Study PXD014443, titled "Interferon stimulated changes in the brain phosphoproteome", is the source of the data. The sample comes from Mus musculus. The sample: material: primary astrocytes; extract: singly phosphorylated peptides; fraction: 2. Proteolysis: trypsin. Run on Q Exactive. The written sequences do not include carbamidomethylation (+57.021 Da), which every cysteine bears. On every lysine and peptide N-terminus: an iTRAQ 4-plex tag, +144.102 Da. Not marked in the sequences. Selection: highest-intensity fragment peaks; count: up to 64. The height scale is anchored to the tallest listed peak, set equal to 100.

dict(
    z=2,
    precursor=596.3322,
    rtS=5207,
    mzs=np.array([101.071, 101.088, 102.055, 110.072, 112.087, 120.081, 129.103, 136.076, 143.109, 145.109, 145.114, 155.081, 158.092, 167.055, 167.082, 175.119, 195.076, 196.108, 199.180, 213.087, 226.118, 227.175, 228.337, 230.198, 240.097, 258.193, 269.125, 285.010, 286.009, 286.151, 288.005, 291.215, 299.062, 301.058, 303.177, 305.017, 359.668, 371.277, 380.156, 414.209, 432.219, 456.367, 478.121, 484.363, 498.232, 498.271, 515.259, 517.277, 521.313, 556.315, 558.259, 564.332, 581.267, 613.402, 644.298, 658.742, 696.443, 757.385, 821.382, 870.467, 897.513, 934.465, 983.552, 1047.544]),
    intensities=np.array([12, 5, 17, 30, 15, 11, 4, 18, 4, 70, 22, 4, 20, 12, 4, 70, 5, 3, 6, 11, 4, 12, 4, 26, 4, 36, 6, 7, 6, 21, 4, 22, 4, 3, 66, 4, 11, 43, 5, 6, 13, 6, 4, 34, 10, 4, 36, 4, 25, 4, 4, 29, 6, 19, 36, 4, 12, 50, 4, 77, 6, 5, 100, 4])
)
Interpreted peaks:
101.071  immonium Q
102.055  immonium E
112.087  immonium R-NH3
145.109  intact tag
158.092  y1-NH3
175.119  y1
230.198  a1
258.193  b1
286.151  y2-NH3
303.177  y2
371.277  b2
414.209  y3-H2O
432.219  y3
456.367  a3
484.363  b3
515.259  y4-CH4SO
564.332  prec-CH4SO^2+
613.402  b4
644.298  y5-CH4SO
696.443  b5-CH4SO
757.385  y6-CH4SO
821.382  y6
870.467  y7-CH4SO
934.465  y7
Assignment: LLIEM[Oxidation]EQR
Assignment confidence: firm, 99%
PTMs: oxidation on M5
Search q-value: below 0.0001
Protein's organism: Mus musculus